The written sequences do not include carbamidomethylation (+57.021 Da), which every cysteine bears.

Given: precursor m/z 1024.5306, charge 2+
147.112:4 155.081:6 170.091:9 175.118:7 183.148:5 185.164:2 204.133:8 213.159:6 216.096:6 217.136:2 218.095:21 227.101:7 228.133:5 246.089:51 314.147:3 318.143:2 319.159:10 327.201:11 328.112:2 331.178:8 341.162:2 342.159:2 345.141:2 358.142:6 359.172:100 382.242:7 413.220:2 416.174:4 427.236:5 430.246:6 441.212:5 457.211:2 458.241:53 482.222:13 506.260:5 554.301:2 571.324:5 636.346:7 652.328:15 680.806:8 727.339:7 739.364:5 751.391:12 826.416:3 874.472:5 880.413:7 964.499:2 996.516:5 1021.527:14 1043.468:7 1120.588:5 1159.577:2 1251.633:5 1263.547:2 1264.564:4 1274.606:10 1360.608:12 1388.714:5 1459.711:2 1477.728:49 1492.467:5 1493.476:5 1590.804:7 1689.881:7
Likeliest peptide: NMIVLPEMVGNVVGIYN[Deamidated]GK
Estimated confidence: 0.99
Intensity explained: 70%
Protein: 40S ribosomal protein S15 (TRIADDRAFT_35692, B3RSP2)
Residues: 82-100
Measured neutral mass: 2047.047 Da
Residues the ladder does not order: N1-M2, P6-E7, N11-V12, G14-I15
What each peak is: 359.172 -> b3, 458.241 -> b4, 246.089 -> b2, 1477.728 -> y14, 218.095 -> a2, 652.328 -> y6, 1021.527 -> y10, 482.222 -> y4, 751.391 -> y7, 319.159 -> y3, 331.178 -> a3, 204.133 -> y2, 1590.804 -> y15, 1689.881 -> y16, 227.101 -> int(PE), 213.159 -> int(IV), 430.246 -> a4, 358.142 -> int(PEM), 739.364 -> y14++, 571.324 -> b5, 1120.588 -> y11, 1251.633 -> y12, 441.212 -> b4-NH3, 147.112 -> y1, 1459.711 -> y14-H2O, 964.499 -> y9, 341.162 -> b3-H2O, 185.164 -> int(IV-CO), 554.301 -> b5-NH3, 457.211 -> int(PEMV)

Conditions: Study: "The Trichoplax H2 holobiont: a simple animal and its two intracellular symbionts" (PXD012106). Taxon: Trichoplax sp. H2. Sample details: material: whole animals. The digestion used trypsin. The instrument in this experiment was Q Exactive; ions were fragmented by HCD.